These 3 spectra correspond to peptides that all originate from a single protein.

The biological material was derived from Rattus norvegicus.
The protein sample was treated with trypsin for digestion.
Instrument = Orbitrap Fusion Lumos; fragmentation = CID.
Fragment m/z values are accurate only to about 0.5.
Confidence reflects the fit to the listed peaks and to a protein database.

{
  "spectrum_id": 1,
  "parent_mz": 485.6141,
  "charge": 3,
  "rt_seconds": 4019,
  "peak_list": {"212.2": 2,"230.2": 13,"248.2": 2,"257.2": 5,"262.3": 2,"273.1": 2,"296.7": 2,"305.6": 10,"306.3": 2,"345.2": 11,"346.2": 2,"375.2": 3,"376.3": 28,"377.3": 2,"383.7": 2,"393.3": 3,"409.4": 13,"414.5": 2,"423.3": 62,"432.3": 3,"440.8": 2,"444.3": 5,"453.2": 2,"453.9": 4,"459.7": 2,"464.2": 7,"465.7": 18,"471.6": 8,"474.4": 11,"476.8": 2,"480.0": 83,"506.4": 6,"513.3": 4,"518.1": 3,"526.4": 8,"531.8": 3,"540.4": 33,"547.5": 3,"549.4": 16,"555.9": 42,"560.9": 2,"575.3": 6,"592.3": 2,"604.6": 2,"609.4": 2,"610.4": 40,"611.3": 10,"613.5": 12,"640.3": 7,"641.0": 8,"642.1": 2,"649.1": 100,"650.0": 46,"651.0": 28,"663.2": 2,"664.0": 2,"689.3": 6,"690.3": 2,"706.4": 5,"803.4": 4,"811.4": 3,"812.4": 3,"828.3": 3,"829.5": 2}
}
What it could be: {"[TMT6plex]-DVMNRPHK[TMT6plex]": 0.99}
Identified fragments:
423.3: b5^2
555.9: y7^2
610.4: y3
540.4: b7^2
376.3: y1
345.2: b1 or b4^2
611.3: y3 isotope
305.6: y3^2
471.6: b6^2
575.3: b3
689.3: b4
506.4: y6^2
444.3: b2
257.2: y2^2
513.3: y2
383.7: y4^2
377.3: y1 isotope
690.3: b4 isotope

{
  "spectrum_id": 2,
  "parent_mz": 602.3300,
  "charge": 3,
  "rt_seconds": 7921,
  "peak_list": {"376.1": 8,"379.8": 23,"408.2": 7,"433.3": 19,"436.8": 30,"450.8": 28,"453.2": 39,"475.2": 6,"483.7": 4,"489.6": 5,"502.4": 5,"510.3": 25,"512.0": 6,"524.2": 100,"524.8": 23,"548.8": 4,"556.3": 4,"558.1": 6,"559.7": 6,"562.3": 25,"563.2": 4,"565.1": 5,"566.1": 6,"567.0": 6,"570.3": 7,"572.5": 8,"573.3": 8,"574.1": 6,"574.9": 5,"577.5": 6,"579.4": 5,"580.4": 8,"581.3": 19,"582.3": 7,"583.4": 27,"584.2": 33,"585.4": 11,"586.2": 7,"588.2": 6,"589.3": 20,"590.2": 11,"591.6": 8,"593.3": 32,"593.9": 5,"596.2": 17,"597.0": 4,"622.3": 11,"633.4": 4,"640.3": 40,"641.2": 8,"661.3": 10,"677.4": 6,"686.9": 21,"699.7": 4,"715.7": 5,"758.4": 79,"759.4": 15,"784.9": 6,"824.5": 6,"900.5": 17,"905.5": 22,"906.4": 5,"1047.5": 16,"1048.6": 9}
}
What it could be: {"[TMT6plex]-LC[Carbamidomethyl]HPYFPVEGK[TMT6plex]": 0.99}
Identified fragments:
524.2: b6^2
758.4: y5
640.3: b3
453.2: y6^2
450.8: b5^2
583.4: y8^2
562.3: y3
379.8: y5^2
905.5: y6
686.9: b9^2
433.3: y2
900.5: b5
1047.5: b6
759.4: y5 isotope
622.3: b8^2 or b3-H2O
661.3: y4
1048.6: b6 isotope
641.2: b3 isotope
475.2: a2
906.4: y6 isotope
563.2: y3 isotope

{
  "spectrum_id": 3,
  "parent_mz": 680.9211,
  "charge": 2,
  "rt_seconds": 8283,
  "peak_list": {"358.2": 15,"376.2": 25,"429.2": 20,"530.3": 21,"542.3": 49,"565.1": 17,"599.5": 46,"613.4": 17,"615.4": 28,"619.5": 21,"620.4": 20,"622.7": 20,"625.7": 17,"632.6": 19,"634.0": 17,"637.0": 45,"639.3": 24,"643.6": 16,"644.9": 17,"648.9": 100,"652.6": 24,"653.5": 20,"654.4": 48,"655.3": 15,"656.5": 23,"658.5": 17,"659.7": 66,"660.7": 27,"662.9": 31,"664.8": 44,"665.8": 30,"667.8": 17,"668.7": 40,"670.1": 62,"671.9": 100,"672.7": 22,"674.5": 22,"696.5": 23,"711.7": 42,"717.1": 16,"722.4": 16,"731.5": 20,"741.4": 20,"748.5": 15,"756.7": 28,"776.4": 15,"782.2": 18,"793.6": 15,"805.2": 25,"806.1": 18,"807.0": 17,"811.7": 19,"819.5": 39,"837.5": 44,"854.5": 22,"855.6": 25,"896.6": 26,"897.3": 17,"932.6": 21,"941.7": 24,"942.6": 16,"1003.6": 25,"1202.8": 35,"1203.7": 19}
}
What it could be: {"[TMT6plex]-QAIAQLMK[TMT6plex]": 0.99}
Identified fragments:
671.9: precursor-H2O^2
542.3: b3
819.5: y5
376.2: y1
1003.6: y7
854.5: b6
932.6: y6
741.4: b5
429.2: b2
613.4: b4
748.5: y4
358.2: b1

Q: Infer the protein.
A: Bile acid-CoA:amino acid N-acyltransferase (Baat, Q63276).

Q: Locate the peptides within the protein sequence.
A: DVMNRPHK (95-102), LCHPYFPVEGK (107-117), QAIAQLMK (339-346).

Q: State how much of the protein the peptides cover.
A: 6% of the protein: 27 of 420 residues.